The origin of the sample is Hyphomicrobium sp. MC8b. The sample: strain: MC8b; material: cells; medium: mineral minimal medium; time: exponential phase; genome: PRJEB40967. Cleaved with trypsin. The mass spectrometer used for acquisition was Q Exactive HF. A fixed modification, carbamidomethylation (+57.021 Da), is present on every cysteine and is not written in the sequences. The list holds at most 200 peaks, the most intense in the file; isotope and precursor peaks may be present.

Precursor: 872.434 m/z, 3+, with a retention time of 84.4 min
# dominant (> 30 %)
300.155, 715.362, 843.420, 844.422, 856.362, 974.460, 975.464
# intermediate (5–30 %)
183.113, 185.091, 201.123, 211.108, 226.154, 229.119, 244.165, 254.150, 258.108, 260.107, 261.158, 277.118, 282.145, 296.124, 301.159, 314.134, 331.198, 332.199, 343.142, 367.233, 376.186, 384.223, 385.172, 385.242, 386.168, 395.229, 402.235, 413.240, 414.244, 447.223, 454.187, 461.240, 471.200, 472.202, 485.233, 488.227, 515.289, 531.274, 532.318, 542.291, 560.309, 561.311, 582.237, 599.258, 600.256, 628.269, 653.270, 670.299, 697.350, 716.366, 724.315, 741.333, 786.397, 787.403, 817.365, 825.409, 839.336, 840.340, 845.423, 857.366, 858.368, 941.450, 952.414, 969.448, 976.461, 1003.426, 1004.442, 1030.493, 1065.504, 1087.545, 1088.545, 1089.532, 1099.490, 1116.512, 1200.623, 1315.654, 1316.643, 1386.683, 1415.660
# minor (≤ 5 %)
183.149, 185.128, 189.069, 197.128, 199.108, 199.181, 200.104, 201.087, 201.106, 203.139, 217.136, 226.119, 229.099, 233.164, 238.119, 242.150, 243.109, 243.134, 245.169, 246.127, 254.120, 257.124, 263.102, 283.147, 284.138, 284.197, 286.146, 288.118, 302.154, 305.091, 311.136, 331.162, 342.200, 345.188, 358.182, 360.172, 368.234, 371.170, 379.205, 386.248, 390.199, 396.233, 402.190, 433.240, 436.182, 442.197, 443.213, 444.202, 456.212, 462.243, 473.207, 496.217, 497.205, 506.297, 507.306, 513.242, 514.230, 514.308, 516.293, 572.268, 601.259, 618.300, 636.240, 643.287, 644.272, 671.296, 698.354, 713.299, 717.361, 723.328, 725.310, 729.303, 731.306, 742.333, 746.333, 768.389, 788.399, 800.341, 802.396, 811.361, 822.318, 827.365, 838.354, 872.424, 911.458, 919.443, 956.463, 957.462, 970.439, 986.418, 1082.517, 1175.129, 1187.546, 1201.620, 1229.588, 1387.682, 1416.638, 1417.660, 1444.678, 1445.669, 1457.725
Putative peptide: EVALFPMNQQAADLLMGAPSEAAP[Oxidation]K (95%)
Modified residues: oxidation on P24
Calculated monoisotopic mass: 2614.2771 Da
Residues the ladder does not order: E1-V2, P6-Q9, A23-K25
Annotated peaks: 331.198 = y3 +AP[Oxidation]K, 402.235 = y4 +A, 531.274 = y5 +E, 618.300 = y6 +S, 715.362 = y7 +P, 358.182 = y7++, 786.397 = y8 +A, 843.420 = y9 +G, 974.460 = y10 +M, 1087.545 = y11 +L, 1200.623 = y12 +L, 1315.654 = y13 +D, 1386.683 = y14 +A, 1457.725 = y15 +A, 229.119 = b2 +EV, 300.155 = b3 +A, 413.240 = b4 +L, 560.309 = b5 +F, 1030.493 = b9, 1229.588 = b11 +QA, 1415.660 = b13 +AD, 242.150 = y2-H2O, 243.134 = y2-NH3, 384.223 = y4-H2O, 697.350 = y7-H2O, 768.389 = y8-H2O, 825.409 = y9-H2O, 956.463 = y10-H2O, 211.108 = b2-H2O, 282.145 = b3-H2O, 395.229 = b4-H2O, 542.291 = b5-H2O, 201.123 = a2, 385.242 = a4, 185.091 = internal PS, 185.128 = internal AL, 189.069 = internal MG, 200.104 = internal QA, 201.087 = internal EA, 201.106 = internal PM-CO, 226.119 = internal GAP, 229.099 = internal PM, 233.164 = internal LF-CO, 243.109 = internal NQ, 257.124 = internal QQ, 258.108 = internal AAD, 260.107 = internal MGA, 261.158 = internal LF, 284.197 = internal VAL, 288.118 = internal SEA, 296.124 = internal PSE-H2O, 302.154 = internal LMG, 314.134 = internal PSE, 332.199 = internal ALF, 342.200 = internal DLL, 343.142 = internal PMN, 371.170 = internal NQQ, 385.172 = internal APSE, 386.168 = internal QAAD, 471.200 = internal PMNQ, 599.258 = internal PMNQQ, 670.299 = internal PMNQQA, 283.147 = b3-H2O isotope, 301.159 = b3 isotope, 386.248 = a4 isotope, 396.233 = b4-H2O isotope, 414.244 = b4 isotope, 561.311 = b5 isotope, 600.256 = internal PMNQQ isotope, 601.259 = internal PMNQQ 2nd isotope, 671.296 = internal PMNQQA isotope, 698.354 = y7-H2O isotope, 716.366 = y7 isotope, 787.403 = y8 isotope, 788.399 = y8 2nd isotope, 844.422 = y9 isotope, 845.423 = y9 2nd isotope, 957.462 = y10-H2O isotope, 975.464 = y10 isotope, 976.461 = y10 2nd isotope, 1088.545 = y11 isotope, 1201.620 = y12 isotope, 1387.682 = y14 isotope